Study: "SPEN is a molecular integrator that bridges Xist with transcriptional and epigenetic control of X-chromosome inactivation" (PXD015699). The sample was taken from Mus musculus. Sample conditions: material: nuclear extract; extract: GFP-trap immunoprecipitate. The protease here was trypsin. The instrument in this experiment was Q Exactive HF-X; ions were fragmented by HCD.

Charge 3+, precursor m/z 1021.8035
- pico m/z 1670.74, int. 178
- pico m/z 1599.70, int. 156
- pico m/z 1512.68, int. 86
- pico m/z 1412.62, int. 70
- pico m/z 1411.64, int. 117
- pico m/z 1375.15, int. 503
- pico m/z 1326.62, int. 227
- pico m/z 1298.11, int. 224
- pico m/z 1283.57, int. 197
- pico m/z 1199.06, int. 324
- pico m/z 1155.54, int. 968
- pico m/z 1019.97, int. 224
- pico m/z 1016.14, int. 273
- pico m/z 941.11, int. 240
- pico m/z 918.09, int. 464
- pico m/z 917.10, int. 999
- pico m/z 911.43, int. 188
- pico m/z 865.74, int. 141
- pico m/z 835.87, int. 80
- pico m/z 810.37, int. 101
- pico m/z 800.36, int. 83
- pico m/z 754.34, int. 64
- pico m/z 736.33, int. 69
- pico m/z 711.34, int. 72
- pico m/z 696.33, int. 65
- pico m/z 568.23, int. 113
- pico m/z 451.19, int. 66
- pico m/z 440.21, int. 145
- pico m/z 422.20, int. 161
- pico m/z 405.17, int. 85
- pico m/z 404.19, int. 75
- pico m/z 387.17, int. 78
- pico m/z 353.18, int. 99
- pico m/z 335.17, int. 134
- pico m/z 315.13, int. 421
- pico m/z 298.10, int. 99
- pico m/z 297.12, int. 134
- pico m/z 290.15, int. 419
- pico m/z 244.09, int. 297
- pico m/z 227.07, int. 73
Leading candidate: QDAPGPTSPSSPTAVASTQSAEWNKYDDR
ID confidence: very strong, 99%
Not ruled out: none
PTMs: none
Molecular formula: C129H195N37O50
Calculated mass: 3062.3854 Da
Matched intensity: 80%
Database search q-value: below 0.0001
Protein match: Uveal autoantigen with coiled-coil domains and ankyrin repeats (Uaca, Q8CGB3)
Protein positions: 11-39
Measured neutral mass: 3062.389 Da
Order not fixed by the main ion series: Q1-D2, P6-T7, P9-S11, P12-V15, T18-Q19, S20-W23, D28-R29
Marked peaks: {"b2-NH3": 227.07, "b2": 244.09, "y2": 290.15, "b3-H2O": 297.12, "b3-NH3": 298.10, "b3": 315.13, "internal-PGPT": 353.18, "y3-H2O": 387.17, "y3": 405.17, "internal-PGPTS": 440.21, "b5-H2O": 451.19, "y4": 568.23, "y5": 696.33, "b8-H2O": 736.33, "b8": 754.34, "y13++": 800.36, "y6": 810.37, "y14++": 835.87, "y26+++": 917.10, "parent-NH3+++": 1016.14, "y18++": 1019.97, "y21++": 1155.54, "y22++": 1199.06, "y10": 1283.57, "y24++": 1298.11, "y25++": 1326.62, "y26++": 1375.15, "y12": 1512.68, "y13": 1599.70, "y14": 1670.74}